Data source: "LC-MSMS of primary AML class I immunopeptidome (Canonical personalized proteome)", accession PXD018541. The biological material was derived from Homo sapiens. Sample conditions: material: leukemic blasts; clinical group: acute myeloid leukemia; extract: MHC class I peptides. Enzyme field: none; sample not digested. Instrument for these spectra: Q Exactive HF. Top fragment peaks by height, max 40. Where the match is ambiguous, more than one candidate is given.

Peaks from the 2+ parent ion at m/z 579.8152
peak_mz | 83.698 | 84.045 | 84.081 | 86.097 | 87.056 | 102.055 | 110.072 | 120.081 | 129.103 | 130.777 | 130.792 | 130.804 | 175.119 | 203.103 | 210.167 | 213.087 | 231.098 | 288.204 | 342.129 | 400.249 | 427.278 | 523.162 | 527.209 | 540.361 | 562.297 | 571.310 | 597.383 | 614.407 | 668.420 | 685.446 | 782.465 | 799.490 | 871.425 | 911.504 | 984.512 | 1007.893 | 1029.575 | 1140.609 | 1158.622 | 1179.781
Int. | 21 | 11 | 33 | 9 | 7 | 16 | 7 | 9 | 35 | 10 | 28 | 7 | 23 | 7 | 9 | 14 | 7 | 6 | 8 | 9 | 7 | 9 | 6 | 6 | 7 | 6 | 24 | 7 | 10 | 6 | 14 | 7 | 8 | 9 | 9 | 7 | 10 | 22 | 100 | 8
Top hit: ETENAGLRLR, probability 99%
Modified residues: none; Elemental formula: C47H83N17O17; Intensity explained: 61%; Bond coverage: 7 of 9; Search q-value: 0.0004; Protein: Prelamin-A/C (LMNA, P02545); Position in protein: 53-62; Protein's organism: Homo sapiens; Measured neutral mass: 1157.616 Da
Ions assigned: 175.12 (y1), 288.20 (y2), 614.41 (y5), 685.45 (y6), 799.49 (y7), 400.25 (y7++), 1029.58 (y9), 231.10 (b2), 871.43 (b8), 984.51 (b9), 427.28 (y3-NH3), 540.36 (y4-NH3), 597.38 (y5-NH3), 668.42 (y6-NH3), 782.47 (y7-NH3), 911.50 (y8-NH3), 213.09 (b2-H2O), 342.13 (b3-H2O), 527.21 (b5-H2O), 102.06 (a1), 203.10 (a2), 1158.62 (precursor), 84.05 (immonium E-H2O), 86.10 (immonium L/I), 87.06 (immonium N)